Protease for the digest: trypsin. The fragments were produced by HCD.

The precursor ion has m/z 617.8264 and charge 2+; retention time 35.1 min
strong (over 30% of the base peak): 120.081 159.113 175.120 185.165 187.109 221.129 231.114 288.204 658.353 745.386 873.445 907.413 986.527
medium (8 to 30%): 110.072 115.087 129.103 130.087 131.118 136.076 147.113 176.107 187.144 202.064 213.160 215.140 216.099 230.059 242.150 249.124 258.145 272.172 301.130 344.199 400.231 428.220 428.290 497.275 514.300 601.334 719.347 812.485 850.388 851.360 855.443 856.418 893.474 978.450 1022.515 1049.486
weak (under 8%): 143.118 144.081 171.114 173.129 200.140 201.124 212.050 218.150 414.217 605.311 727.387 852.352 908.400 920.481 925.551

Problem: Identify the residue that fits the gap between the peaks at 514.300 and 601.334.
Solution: Measured gap 87.034 versus residue mass 87.032: a match to serine (S).

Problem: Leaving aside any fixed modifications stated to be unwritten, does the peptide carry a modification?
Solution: No modifications to list.

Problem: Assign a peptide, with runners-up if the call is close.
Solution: FTLQSGSPELR
Est. probability: 99%
Runners-up: -

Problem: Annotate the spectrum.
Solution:
120.081 → immonium F
175.120 → y1
187.144 → internal-TL-CO
215.140 → internal-TL
216.099 → internal-QS
221.129 → a2
231.114 → b2-H2O
242.150 → internal-LQ
249.124 → b2
288.204 → y2
344.199 → b3-H2O
428.220 → y8-H2O^2
497.275 → y4-NH3
514.300 → y4
601.334 → y5
658.353 → y6
745.386 → y7
855.443 → y8-H2O
856.418 → y8-NH3
873.445 → y8
986.527 → y9

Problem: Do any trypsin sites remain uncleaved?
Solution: None.